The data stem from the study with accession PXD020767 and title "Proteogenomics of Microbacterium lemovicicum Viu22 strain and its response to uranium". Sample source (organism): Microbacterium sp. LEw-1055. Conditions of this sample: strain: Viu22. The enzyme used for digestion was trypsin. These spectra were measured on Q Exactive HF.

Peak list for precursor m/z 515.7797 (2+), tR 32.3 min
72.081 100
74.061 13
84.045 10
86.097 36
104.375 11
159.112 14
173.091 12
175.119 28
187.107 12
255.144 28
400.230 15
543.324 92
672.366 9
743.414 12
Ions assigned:
mz,ion
175.12,y1 +R
543.32,y5
672.37,y6 +E
187.11,b2 +VS
159.11,a2
173.09,internal TA
72.08,Imm-V
74.06,Imm-T
84.05,Imm-E-H2O
86.10,Imm-L/I
Rank 1: VSTAEPALSR - near certain, 99%
Elemental formula: C43H75N13O16
Calculated monoisotopic mass: 1029.5455 Da
Matched intensity: 83%
Cleavages seen: 4 of 9
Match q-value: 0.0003
Residues whose order the peaks leave open: V1-S2, T3-A4, P6-S9